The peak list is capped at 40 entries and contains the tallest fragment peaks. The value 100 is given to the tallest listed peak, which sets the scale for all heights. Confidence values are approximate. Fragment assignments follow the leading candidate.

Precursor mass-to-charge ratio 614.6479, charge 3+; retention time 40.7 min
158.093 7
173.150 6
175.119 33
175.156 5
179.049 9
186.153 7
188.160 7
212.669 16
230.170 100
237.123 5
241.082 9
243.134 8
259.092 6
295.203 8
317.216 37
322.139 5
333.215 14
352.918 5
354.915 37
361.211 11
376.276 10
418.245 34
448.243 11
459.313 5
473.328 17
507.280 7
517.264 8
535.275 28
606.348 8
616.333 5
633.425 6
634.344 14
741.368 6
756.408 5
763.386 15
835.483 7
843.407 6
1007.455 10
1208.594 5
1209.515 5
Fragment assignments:
230.170 tag ion
317.216 y3++
418.245 y5++
175.119 y1+
535.275 b3+
763.386 b5+
634.344 b4+
333.215 a1+
361.211 b1+
448.243 b2+
1007.455 b7+
241.082 internal-EE-H2O
517.264 b3-H2O+
606.348 a4+
507.280 a3+
835.483 y5+
158.093 y1-NH3+
633.425 y3+
259.092 internal-EE
741.368 y11++
459.313 internal-TK[+229.1629]
1209.515 b9+
1208.594 y8+
616.333 b4-H2O+
What it could be:
1. [+229.1629]-MSSVEEDSDTK[+229.1629]R (very high, 99%)
Calculated monoisotopic mass: 1840.9242 Da; Precursor error: -1.3 ppm

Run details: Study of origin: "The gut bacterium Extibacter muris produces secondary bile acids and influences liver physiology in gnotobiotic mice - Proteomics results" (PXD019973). The sample was prepared from Mus musculus. The peptides come from proteins digested with trypsin. Data acquired on Q Exactive HF.